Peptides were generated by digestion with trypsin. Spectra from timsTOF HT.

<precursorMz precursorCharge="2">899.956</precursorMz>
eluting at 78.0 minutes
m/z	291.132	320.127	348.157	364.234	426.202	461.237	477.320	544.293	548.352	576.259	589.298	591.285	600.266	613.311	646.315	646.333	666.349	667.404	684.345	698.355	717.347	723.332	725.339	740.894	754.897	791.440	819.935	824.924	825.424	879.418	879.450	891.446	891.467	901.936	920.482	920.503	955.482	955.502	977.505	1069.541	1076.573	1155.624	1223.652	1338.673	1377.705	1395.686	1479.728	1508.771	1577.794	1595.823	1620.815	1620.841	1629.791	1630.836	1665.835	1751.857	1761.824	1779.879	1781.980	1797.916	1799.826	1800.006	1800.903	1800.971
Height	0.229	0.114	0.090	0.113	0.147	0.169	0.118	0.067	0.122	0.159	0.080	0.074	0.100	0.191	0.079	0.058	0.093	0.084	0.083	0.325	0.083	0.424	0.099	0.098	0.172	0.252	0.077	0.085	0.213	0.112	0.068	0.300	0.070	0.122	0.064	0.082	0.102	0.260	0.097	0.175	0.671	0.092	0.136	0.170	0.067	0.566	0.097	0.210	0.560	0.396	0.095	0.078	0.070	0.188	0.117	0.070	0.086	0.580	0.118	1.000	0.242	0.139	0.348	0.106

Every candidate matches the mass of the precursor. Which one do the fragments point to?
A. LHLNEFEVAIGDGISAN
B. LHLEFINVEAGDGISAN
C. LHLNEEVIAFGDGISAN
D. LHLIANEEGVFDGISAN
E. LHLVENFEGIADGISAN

The answer is LHLIANEEGVFDGISAN, option D.

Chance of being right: 99%
Identified fragments:
291.132,y3
320.127,int(FDG)
364.234,b3
461.237,y5
477.320,b4
548.352,b5
576.259,y6
698.355,b13 2+
723.332,y7
754.897,b14 2+
791.440,b7
824.924,b16-H2O 2+
825.424,b16-NH3 2+
879.418,y9
891.446,precursor-NH3 2+
920.482,b8
977.505,b9
1076.573,b10
1223.652,b11
1338.673,b12
1395.686,b13
1508.771,b14
1577.794,b15-H2O
1595.823,b15